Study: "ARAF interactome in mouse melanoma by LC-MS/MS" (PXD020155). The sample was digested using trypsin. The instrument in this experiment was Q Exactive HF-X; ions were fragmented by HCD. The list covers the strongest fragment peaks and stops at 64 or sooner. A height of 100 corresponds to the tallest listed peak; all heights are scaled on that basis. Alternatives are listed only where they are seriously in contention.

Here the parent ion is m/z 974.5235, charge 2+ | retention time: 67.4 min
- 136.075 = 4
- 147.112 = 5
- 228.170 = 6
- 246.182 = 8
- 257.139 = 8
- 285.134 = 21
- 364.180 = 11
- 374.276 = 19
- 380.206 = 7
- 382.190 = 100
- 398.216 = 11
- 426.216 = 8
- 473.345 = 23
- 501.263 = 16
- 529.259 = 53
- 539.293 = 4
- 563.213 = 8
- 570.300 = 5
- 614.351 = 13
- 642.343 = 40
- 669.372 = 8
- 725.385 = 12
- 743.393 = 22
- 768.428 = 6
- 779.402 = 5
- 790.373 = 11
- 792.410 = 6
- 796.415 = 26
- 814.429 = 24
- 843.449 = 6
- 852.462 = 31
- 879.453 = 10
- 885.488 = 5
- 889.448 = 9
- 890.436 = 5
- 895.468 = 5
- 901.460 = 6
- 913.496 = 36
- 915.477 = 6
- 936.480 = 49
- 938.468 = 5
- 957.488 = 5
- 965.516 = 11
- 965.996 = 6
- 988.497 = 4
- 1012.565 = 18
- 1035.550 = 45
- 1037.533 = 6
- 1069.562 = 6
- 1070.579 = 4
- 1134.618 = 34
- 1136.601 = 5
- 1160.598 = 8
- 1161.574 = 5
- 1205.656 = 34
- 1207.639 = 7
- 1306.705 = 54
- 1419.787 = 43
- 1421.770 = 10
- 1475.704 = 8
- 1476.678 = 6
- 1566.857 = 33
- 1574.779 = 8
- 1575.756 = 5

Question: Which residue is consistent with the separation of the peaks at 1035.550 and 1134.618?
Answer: Delta = 99.068; match: valine (V) (residue mass 99.068).

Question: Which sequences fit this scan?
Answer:
1. MLHFLTAVVGSTCDVKVK | 0.99

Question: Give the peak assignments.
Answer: 147.112 y1, 228.170 y2-18, 246.182 y2, 257.139 internal HF-28, 285.134 internal HF, 364.180 b3-18, 374.276 y3, 382.190 b3, 398.216 internal LHF, 473.345 y4, 501.263 a4, 529.259 b4, 614.351 a5, 642.343 b5, 725.385 b6-18, 743.393 b6, 796.415 b7-18, 814.429 b7, 843.449 y16-18^2+, 852.462 y16^2+, 879.453 y8, 913.496 b8, 936.480 y9, 965.516 precursor-18^2+, 1012.565 b9, 1035.550 y10, 1134.618 y11, 1205.656 y12, 1306.705 y13, 1419.787 y14, 1475.704 b14, 1566.857 y15, 1574.779 b15

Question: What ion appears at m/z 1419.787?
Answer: That's y14 at m/z 1419.787, in other words the last 14 residues (LTAVVGSTCDVKVK), charge 1+.

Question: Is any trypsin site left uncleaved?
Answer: Yes, 1; the enzyme did not cut after K16.

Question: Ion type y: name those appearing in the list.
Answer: y1, y2, y3, y4, y8, y9, y10, y11, y12, y13, y14, y15 and y16.

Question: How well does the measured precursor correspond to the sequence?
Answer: Referenced to the computed m/z of 974.5234, the error is +0.1 ppm.